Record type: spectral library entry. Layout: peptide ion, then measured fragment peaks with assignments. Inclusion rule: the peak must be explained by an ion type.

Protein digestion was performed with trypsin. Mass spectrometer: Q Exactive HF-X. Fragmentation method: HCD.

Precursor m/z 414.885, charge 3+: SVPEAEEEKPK
102.057	44	imm E
129.104	100	y1-H2O
130.088	24	y1-NH3
147.115	44	y1
159.115	90	a2
187.110	18	b2
244.169	17	y2
352.850	36	y9+++
466.231	13	b5-H2O
528.770	37	y9++
539.763	14	b10-H2O++
830.435	18	y7
959.478	9	y8
Confidence: 99%